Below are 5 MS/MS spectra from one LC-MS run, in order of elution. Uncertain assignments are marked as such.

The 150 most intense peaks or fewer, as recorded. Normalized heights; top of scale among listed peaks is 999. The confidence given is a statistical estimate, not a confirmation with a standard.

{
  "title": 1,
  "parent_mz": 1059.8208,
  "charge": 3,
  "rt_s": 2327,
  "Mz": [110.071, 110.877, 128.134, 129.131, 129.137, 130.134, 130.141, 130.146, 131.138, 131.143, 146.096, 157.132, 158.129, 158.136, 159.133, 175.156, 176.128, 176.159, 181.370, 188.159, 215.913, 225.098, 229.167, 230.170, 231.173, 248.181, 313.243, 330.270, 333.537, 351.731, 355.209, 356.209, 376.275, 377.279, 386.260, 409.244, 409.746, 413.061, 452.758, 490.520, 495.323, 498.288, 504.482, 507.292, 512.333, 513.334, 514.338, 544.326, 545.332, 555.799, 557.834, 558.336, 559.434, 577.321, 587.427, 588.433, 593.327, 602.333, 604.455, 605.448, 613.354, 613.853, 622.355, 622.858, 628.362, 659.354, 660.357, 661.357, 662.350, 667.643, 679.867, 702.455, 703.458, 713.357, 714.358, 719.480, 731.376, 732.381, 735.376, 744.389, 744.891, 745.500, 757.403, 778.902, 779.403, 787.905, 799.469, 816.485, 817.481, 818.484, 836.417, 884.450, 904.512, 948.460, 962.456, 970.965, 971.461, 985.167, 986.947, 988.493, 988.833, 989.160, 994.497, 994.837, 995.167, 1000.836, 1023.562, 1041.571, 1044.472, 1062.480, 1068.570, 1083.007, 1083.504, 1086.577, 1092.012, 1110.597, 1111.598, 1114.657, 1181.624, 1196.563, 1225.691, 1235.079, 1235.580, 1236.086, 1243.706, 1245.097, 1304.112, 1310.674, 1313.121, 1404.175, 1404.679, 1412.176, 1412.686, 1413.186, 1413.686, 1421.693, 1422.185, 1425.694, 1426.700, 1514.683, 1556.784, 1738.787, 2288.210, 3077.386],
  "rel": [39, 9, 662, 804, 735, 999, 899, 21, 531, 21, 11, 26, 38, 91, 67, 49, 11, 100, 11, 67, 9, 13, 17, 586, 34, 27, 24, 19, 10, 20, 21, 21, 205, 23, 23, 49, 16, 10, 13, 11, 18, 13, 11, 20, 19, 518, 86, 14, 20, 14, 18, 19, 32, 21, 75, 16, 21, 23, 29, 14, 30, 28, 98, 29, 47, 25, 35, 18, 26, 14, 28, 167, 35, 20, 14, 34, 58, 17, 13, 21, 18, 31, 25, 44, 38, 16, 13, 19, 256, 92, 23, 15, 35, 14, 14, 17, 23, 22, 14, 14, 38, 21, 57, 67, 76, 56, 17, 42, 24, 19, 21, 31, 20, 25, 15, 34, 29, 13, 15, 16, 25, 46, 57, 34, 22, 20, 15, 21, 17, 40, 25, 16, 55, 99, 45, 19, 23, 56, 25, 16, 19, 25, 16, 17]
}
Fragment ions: 376.28: y1+, 513.33: y2+, 628.36: y3+, 757.40: y4+, 1114.66: y5+, 557.83: y5++, 1243.71: y6+, 622.36: y6++, 679.87: y7++, 744.39: y8++, 587.43: b1+, 702.46: b2+, 351.73: b2++, 817.48: b3+, 409.24: b3++, 904.51: b4+, 452.76: b4++, 1041.57: b5+, 495.32: y2-H2O+, 1225.69: y6-H2O+, 613.35: y6-H2O++, 1556.78: y9-H3PO4+, 778.90: y9-H3PO4++, 836.42: y10-H3PO4++, 799.47: b3-H2O+, 1023.56: b5-H2O+, 1110.60: b6-H3PO4+, 555.80: b6-H3PO4++, 1181.62: b7-H3PO4+, 1310.67: b8-H3PO4+, 1425.69: b9-H3PO4+, 713.36: b9-H3PO4++, 559.43: a1+, 225.10: int. SH, 602.33: int. DEK[TMT6plex], 731.38: int. EDEK[TMT6plex], 110.07: H immonium, 230.17: intact tag, 128.13: tag reporter, 129.13: tag reporter, 129.14: tag reporter, 130.13: tag reporter, 130.14: tag reporter, 130.15: tag reporter, 131.14: tag reporter, 131.14: tag reporter, 231.17: intact tag iso1, 377.28: y1+ iso1, 409.75: b3++ iso1, 514.34: y2+ iso1, 558.34: y5++ iso1, 588.43: b1+ iso1, 613.85: y6-H2O++ iso1, 622.86: y6++ iso1, 703.46: b2+ iso1, 732.38: int. EDEK[TMT6plex] iso1, 744.89: y8++ iso1, 779.40: y9-H3PO4++ iso1, 818.48: b3+ iso1, 1111.60: b6-H3PO4+ iso1, 1426.70: b9-H3PO4+ iso1
Candidate: [TMT6plex]-K[TMT6plex]DDSHS[Phospho]AEDS[Phospho]EDEK[TMT6plex]EDHK[TMT6plex] (confidence 0.99)
Chemical formula: C114[13C]16H207N29[15N]4O54P2; Monoisotopic mass: 3176.4360 Da; Bonds covered: 13 of 17; Species: Homo sapiens

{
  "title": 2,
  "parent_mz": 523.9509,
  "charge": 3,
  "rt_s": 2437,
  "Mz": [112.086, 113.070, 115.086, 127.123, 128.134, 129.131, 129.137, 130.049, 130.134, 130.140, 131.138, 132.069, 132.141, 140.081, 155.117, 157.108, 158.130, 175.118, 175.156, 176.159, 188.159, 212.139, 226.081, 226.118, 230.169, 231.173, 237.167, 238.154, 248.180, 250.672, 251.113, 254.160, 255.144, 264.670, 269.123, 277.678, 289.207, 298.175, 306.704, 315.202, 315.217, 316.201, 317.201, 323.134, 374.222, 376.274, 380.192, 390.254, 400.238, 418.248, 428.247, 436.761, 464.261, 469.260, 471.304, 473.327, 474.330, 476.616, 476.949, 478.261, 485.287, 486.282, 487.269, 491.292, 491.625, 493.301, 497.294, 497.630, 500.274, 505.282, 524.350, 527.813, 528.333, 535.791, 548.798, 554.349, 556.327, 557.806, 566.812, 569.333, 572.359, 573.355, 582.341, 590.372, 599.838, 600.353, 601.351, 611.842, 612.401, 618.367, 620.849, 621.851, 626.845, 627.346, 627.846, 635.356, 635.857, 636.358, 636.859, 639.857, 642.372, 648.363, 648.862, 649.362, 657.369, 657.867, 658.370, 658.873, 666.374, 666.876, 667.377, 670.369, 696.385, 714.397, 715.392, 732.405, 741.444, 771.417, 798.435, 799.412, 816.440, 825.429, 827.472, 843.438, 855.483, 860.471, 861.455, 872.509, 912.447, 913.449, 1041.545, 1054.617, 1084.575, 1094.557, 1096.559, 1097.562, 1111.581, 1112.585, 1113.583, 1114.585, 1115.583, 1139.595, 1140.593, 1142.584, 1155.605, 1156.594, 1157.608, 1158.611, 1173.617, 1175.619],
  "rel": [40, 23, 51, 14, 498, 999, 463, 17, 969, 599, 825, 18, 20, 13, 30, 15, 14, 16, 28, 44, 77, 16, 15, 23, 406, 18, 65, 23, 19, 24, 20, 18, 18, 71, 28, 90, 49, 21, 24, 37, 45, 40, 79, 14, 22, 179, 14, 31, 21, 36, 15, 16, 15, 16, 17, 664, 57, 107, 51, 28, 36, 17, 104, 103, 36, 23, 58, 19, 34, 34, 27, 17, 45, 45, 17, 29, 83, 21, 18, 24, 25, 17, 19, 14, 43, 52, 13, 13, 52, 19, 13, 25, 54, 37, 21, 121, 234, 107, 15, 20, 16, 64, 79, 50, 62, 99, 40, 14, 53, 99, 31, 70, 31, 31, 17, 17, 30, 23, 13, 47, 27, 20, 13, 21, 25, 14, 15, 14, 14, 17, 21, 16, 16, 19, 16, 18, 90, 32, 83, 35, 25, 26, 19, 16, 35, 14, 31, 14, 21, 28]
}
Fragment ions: 376.27: y1+, 473.33: y2+, 237.17: y2++, 315.22: y3++, 872.51: y5+, 436.76: y5++, 493.30: y6++, 317.20: b1+, 418.25: b2+, 612.40: y3-NH3+, 306.70: y3-NH3++, 741.44: y4-NH3+, 855.48: y5-NH3+, 428.25: y5-NH3++, 1054.62: y7-H3PO4+, 527.81: y7-H3PO4++, 400.24: b2-H2O+, 487.27: b3-H3PO4+, 600.35: b4-H3PO4+, 714.40: b5-H3PO4+, 843.44: b6-H3PO4+, 500.27: b7-H3PO4++, 548.80: b8-H3PO4++, 289.21: a1+, 390.25: a2+, 491.29: prec-H3PO4+++, 112.09: R-NH3 immonium, 230.17: intact tag, 127.12: tag reporter, 128.13: tag reporter, 129.13: tag reporter, 129.14: tag reporter, 130.13: tag reporter, 130.14: tag reporter, 131.14: tag reporter, 132.14: tag reporter iso1, 231.17: intact tag iso1, 474.33: y2+ iso1, 491.63: prec-H3PO4+++ iso1, 601.35: b4-H3PO4+ iso1
Candidate: [TMT6plex]-STS[Phospho]LNERPK[TMT6plex] (confidence 0.99)
Chemical formula: C58[13C]8H115N16[15N]2O23P; Monoisotopic mass: 1568.8329 Da; Bonds covered: 7 of 8; Species: Homo sapiens

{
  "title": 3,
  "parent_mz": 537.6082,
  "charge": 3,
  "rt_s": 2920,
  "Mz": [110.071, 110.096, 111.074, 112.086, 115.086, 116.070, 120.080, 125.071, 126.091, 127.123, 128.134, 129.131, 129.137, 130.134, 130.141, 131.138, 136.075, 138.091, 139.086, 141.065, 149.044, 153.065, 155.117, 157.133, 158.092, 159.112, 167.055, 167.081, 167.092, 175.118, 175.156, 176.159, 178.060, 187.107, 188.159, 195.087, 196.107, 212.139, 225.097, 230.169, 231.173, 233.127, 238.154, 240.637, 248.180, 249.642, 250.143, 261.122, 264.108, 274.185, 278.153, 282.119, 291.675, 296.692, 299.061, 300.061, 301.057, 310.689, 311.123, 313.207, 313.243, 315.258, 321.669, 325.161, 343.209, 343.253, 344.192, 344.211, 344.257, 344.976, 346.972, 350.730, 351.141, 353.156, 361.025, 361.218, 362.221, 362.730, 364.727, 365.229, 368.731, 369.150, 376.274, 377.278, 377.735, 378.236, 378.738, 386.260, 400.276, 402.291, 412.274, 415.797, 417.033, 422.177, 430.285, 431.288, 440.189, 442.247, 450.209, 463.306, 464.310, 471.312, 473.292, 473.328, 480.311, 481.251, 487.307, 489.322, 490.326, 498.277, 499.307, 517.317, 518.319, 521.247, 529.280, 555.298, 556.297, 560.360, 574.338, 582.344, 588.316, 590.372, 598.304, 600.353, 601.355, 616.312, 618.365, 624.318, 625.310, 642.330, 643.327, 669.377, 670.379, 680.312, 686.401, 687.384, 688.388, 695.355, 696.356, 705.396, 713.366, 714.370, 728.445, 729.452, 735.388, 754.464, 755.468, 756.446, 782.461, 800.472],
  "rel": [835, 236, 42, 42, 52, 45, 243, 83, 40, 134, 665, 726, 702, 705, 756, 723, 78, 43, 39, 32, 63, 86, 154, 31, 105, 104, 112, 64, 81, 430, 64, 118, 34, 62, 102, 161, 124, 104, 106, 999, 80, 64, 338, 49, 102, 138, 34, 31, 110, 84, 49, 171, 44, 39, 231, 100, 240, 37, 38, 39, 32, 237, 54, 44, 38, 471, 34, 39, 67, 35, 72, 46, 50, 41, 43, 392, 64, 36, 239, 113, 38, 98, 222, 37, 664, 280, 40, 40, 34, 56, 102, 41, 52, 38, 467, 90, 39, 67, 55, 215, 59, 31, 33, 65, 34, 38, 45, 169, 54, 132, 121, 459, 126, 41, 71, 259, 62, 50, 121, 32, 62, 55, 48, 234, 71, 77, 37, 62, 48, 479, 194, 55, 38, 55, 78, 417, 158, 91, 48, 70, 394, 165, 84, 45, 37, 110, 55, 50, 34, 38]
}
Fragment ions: 175.12: y1+, 274.19: y2+, 361.22: y3+, 498.28: y4+, 249.64: y4++, 555.30: y5+, 278.15: y5++, 642.33: y6+, 321.67: y6++, 713.37: y7+, 343.25: b1+, 430.29: b2+, 517.32: b3+, 618.37: b4+, 158.09: y1-NH3+, 343.21: y3-H2O+, 344.19: y3-NH3+, 481.25: y4-NH3+, 240.64: y4-H2O++, 624.32: y6-H2O+, 695.36: y7-H2O+, 412.27: b2-H2O+, 499.31: b3-H2O+, 600.35: b4-H2O+, 687.38: b5-H3PO4+, 800.47: b6-H3PO4+, 315.26: a1+, 402.29: a2+, 489.32: a3+, 590.37: a4+, 159.11: int. SV-CO, 167.09: int. GH-CO, 187.11: int. SV, 195.09: int. GH, 225.10: int. HS, 264.11: int. SGH-H2O, 282.12: int. SGH, 353.16: int. ASGH, 369.15: int. SGHS, 110.07: H immonium, 112.09: R-NH3 immonium, 230.17: intact tag, 127.12: tag reporter, 128.13: tag reporter, 129.13: tag reporter, 129.14: tag reporter, 130.13: tag reporter, 130.14: tag reporter, 131.14: tag reporter, 111.07: H immonium iso1, 231.17: intact tag iso1, 250.14: y4++ iso1, 344.26: b1+ iso1, 362.22: y3+ iso1, 431.29: b2+ iso1, 490.33: a3+ iso1, 518.32: b3+ iso1, 556.30: y5+ iso1, 601.36: b4-H2O+ iso1, 688.39: b5-H3PO4+ iso1, 696.36: y7-H2O+ iso1, 714.37: y7+ iso1
Candidate: [TMT6plex]-LSSTS[Phospho]LASGHSVR (confidence 0.65); else [TMT6plex]-LSST[Phospho]SLASGHSVR (confidence 0.30)
Species: Homo sapiens

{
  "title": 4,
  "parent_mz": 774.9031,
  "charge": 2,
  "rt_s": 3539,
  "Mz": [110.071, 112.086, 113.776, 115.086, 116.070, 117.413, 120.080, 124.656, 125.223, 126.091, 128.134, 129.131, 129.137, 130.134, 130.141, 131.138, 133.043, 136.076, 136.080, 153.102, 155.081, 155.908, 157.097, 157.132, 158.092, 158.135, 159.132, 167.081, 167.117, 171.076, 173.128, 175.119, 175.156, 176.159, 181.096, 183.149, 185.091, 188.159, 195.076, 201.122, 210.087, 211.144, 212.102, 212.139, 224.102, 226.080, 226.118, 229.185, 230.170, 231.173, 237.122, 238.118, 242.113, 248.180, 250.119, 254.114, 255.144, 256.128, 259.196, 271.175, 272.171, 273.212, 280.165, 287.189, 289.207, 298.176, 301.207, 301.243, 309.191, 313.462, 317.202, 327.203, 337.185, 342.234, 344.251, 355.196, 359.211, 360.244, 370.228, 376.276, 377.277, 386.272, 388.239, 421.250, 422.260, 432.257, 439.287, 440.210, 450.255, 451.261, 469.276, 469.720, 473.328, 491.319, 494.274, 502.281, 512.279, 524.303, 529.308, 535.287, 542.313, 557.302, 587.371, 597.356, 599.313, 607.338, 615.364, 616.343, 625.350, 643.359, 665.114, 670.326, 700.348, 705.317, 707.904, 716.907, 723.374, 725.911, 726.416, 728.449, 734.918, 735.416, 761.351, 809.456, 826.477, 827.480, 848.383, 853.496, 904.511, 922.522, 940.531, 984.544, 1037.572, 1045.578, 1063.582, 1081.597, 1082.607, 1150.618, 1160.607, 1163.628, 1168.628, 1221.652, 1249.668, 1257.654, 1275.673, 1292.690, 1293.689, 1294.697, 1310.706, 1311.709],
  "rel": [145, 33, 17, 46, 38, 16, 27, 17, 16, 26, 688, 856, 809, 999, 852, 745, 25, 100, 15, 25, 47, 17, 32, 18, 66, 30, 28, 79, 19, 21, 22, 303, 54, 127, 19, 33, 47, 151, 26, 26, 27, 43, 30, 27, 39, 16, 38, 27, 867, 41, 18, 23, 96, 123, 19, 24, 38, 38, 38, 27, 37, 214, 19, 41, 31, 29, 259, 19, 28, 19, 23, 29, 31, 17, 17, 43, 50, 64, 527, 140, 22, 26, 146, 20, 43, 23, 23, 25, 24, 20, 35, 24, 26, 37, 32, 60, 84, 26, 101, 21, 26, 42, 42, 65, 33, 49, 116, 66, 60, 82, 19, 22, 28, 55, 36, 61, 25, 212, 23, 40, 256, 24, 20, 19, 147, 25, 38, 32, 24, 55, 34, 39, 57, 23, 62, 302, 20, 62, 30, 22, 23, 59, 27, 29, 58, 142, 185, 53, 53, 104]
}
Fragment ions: 175.12: y1+, 432.26: y4+, 529.31: y5+, 616.34: y6+, 826.48: y8+, 984.54: y10+, 1081.60: y11+, 301.21: b1+, 158.09: y1-NH3+, 271.18: y2-NH3+, 512.28: y5-NH3+, 599.31: y6-NH3+, 809.46: y8-NH3+, 1063.58: y11-H2O+, 1150.62: y12-H3PO4+, 370.23: b2-H3PO4+, 524.30: b4-H3PO4+, 625.35: b5-H3PO4+, 705.32: b5-H2O+, 922.52: b8-H3PO4+, 1163.63: b11-H3PO4+, 273.21: a1+, 440.21: a2+, 725.91: prec-H3PO4++, 224.10: int. SPG-H2O, 238.12: int. PGT-H2O, 242.11: int. SPG, 256.13: int. PGT, 280.17: int. PLS-H2O, 298.18: int. PLS, 355.20: int. LSPG, 112.09: R-NH3 immonium, 230.17: intact tag, 128.13: tag reporter, 129.13: tag reporter, 129.14: tag reporter, 130.13: tag reporter, 130.14: tag reporter, 131.14: tag reporter, 231.17: intact tag iso1, 726.42: prec-H3PO4++ iso1, 827.48: y8+ iso1, 1082.61: y11+ iso1
Candidate: [TMT6plex]-AS[Phospho]PGTPLSPGSLR (confidence 0.98)
Chemical formula: C61[13C]4H111N17[15N]O23P; Monoisotopic mass: 1547.7912 Da; Bonds covered: 8 of 12; Species: Homo sapiens

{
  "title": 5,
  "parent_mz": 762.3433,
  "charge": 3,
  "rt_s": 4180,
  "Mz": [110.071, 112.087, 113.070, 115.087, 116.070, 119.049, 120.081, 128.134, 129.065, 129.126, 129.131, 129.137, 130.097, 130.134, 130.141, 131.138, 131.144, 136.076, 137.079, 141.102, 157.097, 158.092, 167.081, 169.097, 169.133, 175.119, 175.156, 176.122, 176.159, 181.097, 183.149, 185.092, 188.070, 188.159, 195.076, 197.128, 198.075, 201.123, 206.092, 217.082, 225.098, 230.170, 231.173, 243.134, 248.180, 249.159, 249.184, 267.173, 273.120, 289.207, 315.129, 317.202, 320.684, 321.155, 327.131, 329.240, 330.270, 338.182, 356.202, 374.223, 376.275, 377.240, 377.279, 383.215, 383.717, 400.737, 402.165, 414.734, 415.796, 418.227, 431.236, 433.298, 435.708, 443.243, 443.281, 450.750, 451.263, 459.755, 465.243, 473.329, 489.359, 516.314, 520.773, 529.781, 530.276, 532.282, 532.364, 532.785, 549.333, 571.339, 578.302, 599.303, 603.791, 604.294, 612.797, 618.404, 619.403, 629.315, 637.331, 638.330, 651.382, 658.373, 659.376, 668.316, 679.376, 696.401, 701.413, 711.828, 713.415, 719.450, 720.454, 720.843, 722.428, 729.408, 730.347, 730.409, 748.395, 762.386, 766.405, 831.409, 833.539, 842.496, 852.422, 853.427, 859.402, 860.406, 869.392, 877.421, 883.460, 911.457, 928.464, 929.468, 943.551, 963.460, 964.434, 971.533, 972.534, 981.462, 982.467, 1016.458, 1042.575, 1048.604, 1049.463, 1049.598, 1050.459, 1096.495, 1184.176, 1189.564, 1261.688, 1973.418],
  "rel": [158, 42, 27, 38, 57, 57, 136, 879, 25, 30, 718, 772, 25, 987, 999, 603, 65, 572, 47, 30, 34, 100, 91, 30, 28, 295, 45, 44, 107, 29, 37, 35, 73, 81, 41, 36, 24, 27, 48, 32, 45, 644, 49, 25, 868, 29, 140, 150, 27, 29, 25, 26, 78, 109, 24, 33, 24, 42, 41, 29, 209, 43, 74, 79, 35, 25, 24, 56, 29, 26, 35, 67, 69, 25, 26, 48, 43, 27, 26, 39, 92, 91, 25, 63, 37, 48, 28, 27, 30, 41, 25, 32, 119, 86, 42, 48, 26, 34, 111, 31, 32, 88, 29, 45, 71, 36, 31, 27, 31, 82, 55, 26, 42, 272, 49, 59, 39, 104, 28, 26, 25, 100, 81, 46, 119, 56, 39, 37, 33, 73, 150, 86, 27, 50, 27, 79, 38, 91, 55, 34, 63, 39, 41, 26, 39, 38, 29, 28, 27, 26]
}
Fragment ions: 175.12: y1+, 338.18: y2+, 451.26: y3+, 637.33: y5+, 852.42: y7+, 981.46: y8+, 1096.50: y9+, 377.24: b1+, 267.17: b2++, 696.40: b3+, 158.09: y1-NH3+, 321.16: y2-NH3+, 963.46: y8-H2O+, 964.43: y8-NH3+, 516.31: b2-NH3+, 679.38: b3-NH3+, 383.22: b4-H3PO4++, 603.79: b7-H3PO4++, 668.32: b8-H3PO4++, 711.83: b9-H3PO4++, 273.12: int. SQG, 315.13: int. QGE, 402.17: int. ESQG, 112.09: R-NH3 immonium, 120.08: F immonium, 136.08: Y immonium, 230.17: intact tag, 128.13: tag reporter, 129.13: tag reporter, 129.13: tag reporter, 129.14: tag reporter, 130.13: tag reporter, 130.14: tag reporter, 131.14: tag reporter, 131.14: tag reporter, 137.08: Y immonium iso1, 176.12: y1+ iso1, 231.17: intact tag iso1, 383.72: b4-H3PO4++ iso1, 604.29: b7-H3PO4++ iso1, 638.33: y5+ iso1, 853.43: y7+ iso1, 982.47: y8+ iso1
Candidate: [TMT6plex]-FRYS[Phospho]YYDESQGEIYR (confidence 0.99)
Chemical formula: C98[13C]4H143N23[15N]O34P; Monoisotopic mass: 2284.0041 Da; Bonds covered: 10 of 14; Species: Homo sapiens

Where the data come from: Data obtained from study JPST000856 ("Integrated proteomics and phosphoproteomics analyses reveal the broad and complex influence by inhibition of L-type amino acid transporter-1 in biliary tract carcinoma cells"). Organism(s): Homo sapiens. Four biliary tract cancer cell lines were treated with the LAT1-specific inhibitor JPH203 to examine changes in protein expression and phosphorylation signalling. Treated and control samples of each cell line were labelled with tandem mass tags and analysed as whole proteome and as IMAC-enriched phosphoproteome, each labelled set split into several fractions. Conditions of this sample: strain: KKU-100; material: biliary tract cancer cells; extract: IMAC phosphopeptide enrichment. Digestion of the proteins employed trypsin. The data come from Q Exactive.